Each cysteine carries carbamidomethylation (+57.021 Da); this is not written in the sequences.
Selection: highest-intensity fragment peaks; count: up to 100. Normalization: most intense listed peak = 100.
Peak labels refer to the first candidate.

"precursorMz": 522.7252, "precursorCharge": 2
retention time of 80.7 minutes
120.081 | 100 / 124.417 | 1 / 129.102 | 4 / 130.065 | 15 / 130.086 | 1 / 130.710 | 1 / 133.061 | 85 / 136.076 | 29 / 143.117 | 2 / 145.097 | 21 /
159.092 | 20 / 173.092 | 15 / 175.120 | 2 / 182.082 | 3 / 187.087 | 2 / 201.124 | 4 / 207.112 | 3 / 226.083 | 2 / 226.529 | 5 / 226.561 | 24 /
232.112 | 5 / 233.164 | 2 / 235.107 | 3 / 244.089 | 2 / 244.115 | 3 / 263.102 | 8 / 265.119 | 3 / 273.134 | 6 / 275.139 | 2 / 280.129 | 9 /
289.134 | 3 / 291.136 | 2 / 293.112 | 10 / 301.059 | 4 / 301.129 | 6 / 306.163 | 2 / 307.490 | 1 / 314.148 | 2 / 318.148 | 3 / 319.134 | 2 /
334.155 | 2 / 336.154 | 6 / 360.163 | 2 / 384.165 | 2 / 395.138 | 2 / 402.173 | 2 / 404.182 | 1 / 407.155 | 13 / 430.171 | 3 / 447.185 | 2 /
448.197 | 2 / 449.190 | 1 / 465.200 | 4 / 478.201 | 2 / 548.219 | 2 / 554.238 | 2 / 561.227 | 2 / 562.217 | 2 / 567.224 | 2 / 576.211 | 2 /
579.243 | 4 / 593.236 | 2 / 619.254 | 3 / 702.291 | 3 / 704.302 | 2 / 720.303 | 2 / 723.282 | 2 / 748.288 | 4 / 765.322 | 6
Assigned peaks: Imm-F = 120.081; y1 = 133.061; Imm-Y = 136.076; a2 = 145.097; Imm-W = 159.092; b2 = 173.092; internal AY-CO = 207.112; internal AY = 235.107; y2-NH3 = 263.102; internal YE-CO = 265.119; internal NW-CO = 273.134; y2 = 280.129; internal YE = 293.112; internal NW = 301.129; b3-H2O = 318.148; internal WF = 334.155; b3 = 336.154; internal YEN = 407.155; internal ENW = 430.171; b4-H2O = 447.185; y3-H2O = 448.197; b4 = 465.200; b5-H2O = 561.227; b5-NH3 = 562.217; b5 = 579.243; internal YENW = 593.236; b6-NH3 = 748.288; b6 = 765.322
Likeliest peptide: TAYENWFN - secure, 99%
Calculated monoisotopic mass: 1043.4349 Da
Error: +0.9 ppm
Share of listed intensity explained: 75%
Species: Fervidobacterium changbaicum
Measured neutral mass: 1043.436 Da
Termini: one end was not made by the enzyme
Residues the ladder does not order: T1-A2

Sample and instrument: Organism of origin: Fervidobacterium changbaicum. The sample: strain: CBS-1; genome: CP026721. Protein cleavage by trypsin. Tandem mass spectra were obtained on Orbitrap Exploris 480.